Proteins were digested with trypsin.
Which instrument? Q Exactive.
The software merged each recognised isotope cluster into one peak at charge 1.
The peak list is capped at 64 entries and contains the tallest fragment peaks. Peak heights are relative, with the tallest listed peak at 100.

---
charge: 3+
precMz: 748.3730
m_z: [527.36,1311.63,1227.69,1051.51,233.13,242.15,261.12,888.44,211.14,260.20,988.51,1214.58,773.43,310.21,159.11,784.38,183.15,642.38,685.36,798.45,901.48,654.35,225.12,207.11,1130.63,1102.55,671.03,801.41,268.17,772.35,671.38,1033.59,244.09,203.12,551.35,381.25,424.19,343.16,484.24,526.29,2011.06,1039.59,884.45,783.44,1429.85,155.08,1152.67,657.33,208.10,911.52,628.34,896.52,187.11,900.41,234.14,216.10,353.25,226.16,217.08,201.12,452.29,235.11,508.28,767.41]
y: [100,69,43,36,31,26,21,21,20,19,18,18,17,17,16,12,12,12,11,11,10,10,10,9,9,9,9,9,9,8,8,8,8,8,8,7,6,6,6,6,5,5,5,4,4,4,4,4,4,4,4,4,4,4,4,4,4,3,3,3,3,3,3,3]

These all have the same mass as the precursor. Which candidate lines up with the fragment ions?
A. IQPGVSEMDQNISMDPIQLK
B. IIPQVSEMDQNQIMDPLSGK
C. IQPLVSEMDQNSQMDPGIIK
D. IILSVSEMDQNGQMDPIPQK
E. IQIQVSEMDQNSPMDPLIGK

C fits best. In terms of matched b and y ions, the counts are 2 for A, 5 for B, 10 for C, 1 for D and 6 for E.

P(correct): 99%
Annotated peaks:
225.12,b2-NH3+
242.15,b2+
260.20,y2+
268.17,int. PGI
310.21,int. PLV
381.25,int. PGII
452.29,b4+
527.36,y5+
551.35,b5+
642.38,y6+
657.33,int. PLVSEM
773.43,y7+
884.45,y8-NH3+
901.48,y8+
988.51,y9+
1102.55,y10+